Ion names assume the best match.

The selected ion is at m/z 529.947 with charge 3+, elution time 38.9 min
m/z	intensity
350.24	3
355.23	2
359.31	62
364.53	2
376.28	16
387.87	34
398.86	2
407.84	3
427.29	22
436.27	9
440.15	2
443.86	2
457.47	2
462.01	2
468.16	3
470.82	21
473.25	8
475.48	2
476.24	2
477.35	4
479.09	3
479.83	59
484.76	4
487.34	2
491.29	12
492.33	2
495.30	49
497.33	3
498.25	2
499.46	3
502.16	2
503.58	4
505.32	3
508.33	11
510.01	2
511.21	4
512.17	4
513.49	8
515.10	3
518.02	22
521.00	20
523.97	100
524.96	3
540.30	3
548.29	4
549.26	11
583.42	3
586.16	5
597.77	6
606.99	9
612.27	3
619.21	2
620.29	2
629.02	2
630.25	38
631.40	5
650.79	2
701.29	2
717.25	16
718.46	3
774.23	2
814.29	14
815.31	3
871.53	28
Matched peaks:
y1 +K(tmt) 376.28
y2 +D 491.29
y4 +PE 717.25
y5(2+) +G 387.87
y7(2+) +PS 479.83
b4 630.25
b6 +PS 814.29
b7 +G 871.53
b7(2+) 436.27
b9(2+) +PE 549.26
b10(2+) +D 606.99
y2-H2O 473.25
y7-H2O(2+) 470.82
b4-H2O 612.27
b7-H2O(2+) 427.29
b1 or y4(2+) 359.31
y2 iso1 492.33
b4 iso1 631.40
b6 iso1 815.31
Shortlist: {"(tmt)-ESPSPSGPEDK(tmt)": "secure, 99%"}
Modified residues: a TMT 6/10/11-plex tag on the N-terminus and a TMT 6/10/11-plex tag on K11
Intensity explained: 54%
Bonds covered: 5 of 10
Measured neutral mass: 1586.819 Da
Residues the ladder does not order: E1-S4, P5-S6, P8-E9

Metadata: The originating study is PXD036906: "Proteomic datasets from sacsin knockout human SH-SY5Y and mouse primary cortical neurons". Species: Mus musculus. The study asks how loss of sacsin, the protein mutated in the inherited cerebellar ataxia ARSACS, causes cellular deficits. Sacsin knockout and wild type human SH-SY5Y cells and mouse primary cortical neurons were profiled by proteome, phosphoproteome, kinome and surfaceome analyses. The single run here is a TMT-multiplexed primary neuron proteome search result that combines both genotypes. Digest: trypsin. The spectra were recorded with CID fragmentation. MS2 resolution: low (0.5 m/z tolerance).